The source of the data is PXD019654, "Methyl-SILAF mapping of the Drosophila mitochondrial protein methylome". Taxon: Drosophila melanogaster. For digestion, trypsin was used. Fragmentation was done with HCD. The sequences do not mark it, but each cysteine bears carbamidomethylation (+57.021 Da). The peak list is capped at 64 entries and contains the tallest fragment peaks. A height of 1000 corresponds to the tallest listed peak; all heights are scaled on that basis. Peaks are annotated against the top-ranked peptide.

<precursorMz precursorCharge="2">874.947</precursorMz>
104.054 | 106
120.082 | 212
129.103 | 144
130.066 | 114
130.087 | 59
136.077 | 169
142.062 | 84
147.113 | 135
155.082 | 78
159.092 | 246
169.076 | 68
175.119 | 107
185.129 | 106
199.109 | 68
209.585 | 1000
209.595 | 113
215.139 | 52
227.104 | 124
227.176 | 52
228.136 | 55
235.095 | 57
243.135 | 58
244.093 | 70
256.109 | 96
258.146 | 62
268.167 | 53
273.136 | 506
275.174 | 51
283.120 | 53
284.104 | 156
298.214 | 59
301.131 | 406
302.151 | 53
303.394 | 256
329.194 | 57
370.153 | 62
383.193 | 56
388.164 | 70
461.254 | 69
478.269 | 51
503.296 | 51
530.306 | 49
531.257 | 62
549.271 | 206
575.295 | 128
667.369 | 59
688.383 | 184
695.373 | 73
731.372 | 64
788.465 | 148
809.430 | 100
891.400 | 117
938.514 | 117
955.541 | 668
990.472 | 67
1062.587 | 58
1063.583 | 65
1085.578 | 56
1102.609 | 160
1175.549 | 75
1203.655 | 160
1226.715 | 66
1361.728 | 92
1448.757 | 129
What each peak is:
  147.113 y1+
  275.174 y2+
  461.254 y3+
  575.295 y4+
  688.383 y5+
  955.541 y8+
  478.269 y8++
  1102.609 y9+
  1203.655 y10+
  1361.728 y12+
  1448.757 y13+
  301.131 b2+
  388.164 b3+
  891.400 b8+
  129.103 y1-H2O+
  130.087 y1-NH3+
  258.146 y2-NH3+
  938.514 y8-NH3+
  1085.578 y9-NH3+
  283.120 b2-H2O+
  284.104 b2-NH3+
  370.153 b3-H2O+
  273.136 a2+
  155.082 internal PG
  227.176 internal IL
  228.136 internal LN
  268.167 internal PGI
  302.151 internal FPG
  120.082 immonium F
  159.092 immonium W
What it could be: {"NWSSATFPGILNWQK": "99%"}
Theoretical neutral mass: 1747.8682 Da | Intensity explained: 53% | Bond coverage: 11 of 14 | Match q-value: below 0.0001 | Source protein: leucine--tRNA ligase (LeuRS-m, Q9VZ82)